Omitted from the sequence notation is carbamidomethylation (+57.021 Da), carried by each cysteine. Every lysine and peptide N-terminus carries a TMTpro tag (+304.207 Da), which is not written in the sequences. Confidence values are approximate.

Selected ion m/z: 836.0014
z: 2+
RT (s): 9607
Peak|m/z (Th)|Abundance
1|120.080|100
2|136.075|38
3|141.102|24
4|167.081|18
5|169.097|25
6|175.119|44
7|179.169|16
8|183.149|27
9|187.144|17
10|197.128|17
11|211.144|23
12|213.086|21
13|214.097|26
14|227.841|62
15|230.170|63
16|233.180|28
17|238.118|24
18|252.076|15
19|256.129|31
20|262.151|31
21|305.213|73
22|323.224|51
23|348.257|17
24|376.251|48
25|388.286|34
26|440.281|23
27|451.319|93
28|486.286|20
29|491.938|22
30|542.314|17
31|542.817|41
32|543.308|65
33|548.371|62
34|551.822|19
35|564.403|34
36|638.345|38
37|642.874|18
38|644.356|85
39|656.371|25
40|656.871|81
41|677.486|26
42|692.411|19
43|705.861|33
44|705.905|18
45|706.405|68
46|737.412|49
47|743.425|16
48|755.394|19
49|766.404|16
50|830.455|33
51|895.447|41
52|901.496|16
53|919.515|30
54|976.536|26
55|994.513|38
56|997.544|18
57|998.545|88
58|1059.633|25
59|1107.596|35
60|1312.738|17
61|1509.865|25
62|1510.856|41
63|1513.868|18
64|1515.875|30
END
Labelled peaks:
| m/z | ion |
|---|---|
| 451.319 | y(1) +K |
| 564.403 | y(2) +L |
| 677.486 | y(3) +I |
| 376.251 | b(1) +A |
| 766.404 | b(5) |
| 895.447 | b(6) +E |
| 994.513 | b(7) +V |
| 1107.596 | b(8) +I |
| 348.257 | a(1) |
| 120.080 | imm. F |
| 305.213 | intact tag |
Leading candidate: AFGGEEVILK - 0.99
Chemical formula: C65[13C]14H129N13[15N]4O21
Error: -1.1 ppm
Matched intensity: 23%
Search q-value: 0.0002
Species: Homo sapiens

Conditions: Sample from Homo sapiens. Recorded for this sample: method: TMTpro 18-plex, Orbitrap HCD MS2. The sample was digested using trypsin. Fragmentation | HCD.